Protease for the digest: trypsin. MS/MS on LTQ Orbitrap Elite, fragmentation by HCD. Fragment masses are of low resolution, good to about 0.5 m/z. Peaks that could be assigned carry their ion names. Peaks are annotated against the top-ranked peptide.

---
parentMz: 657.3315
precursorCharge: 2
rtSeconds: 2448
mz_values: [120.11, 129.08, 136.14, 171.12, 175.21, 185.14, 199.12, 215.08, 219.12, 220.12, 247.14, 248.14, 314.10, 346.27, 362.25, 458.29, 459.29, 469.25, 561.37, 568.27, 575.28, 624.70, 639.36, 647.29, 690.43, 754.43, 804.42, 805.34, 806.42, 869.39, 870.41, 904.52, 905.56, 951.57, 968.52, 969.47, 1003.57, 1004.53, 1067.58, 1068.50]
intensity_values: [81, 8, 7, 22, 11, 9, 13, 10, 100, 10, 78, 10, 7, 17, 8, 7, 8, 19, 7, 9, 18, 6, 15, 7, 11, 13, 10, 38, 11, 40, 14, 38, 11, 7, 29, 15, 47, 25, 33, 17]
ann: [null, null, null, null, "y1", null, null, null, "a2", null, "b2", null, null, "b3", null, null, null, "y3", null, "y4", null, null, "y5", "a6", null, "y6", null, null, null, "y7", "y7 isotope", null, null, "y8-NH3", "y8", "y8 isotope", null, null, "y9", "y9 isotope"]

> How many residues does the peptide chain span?
Length: 11 residues.

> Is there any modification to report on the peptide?
Modified: yes (oxidation on M10).

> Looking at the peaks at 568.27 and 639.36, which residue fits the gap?
A difference of 71.09 is observed; it matches alanine (A), residue mass 71.04.

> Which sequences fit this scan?
FVVVDDAVFM[+15.9949]R (very strong, 99%)

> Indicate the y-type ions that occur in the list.
y1, y3, y4, y5, y6, y7, y8 and y9.

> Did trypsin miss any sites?
The peptide contains none.

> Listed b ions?
b2 and b3.